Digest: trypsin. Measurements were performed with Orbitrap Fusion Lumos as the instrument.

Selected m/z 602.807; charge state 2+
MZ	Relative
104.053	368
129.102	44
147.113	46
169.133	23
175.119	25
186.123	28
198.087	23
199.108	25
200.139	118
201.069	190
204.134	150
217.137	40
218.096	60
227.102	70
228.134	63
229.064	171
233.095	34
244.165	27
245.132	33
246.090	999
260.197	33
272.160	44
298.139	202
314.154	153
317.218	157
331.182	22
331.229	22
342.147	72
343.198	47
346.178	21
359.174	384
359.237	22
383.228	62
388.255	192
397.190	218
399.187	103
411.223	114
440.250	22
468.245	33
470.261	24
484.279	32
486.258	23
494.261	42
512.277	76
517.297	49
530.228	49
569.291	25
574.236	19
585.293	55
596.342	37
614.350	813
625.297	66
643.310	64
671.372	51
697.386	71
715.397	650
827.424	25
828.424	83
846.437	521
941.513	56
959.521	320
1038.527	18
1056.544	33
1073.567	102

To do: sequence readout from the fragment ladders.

Charge 2+ and m/z 602.807 put the neutral mass of the precursor at 1203.599 Da.

y ions: C-terminus first, starting mass water plus a proton (19.018):
y1 147.113: +128.095 = K
y2 204.134: +57.021 = G
y3 317.218: +113.084 = L/I
y4 388.255: +71.037 = A
y5 517.297: +129.042 = E
y6 614.350: +97.053 = P
y7 715.397: +101.047 = T
y8 846.437: +131.040 = M
y9 959.521: +113.084 = L/I
y10 1073.567: +114.046 = N
MH+ exceeds the last y ion by 131.04, corresponding to M

b ladder from the N-terminus, baseline proton = 1.007:
b2 246.090: +245.083 = tentatively M + N, order unknown
b3 359.174: +113.084 = L/I

The spectrum is assigned to MNLMTPEALGK, calculated mass 1203.599 Da. Telling L from I takes more than these masses.

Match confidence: near certain
Fragment matches:
104.053,immonium M
129.102,y1-H2O
147.113,y1
186.123,y2-H2O
199.108,internal TP
200.139,internal NL-CO
204.134,y2
217.137,internal LM-CO
218.096,a2
227.102,internal PE
228.134,internal NL
229.064,b2-NH3
233.095,internal MT
245.132,internal LM
246.090,b2
298.139,internal PEA
317.218,y3
331.182,a3
342.147,b3-NH3
346.178,internal LMT
359.174,b3
388.255,y4
399.187,internal TPEA
411.223,internal PEAL
468.245,internal PEALG
517.297,y5
574.236,b5-NH3
596.342,y6-H2O
614.350,y6
697.386,y7-H2O
715.397,y7
828.424,y8-H2O
846.437,y8
941.513,y9-H2O
959.521,y9
1056.544,y10-NH3
1073.567,y10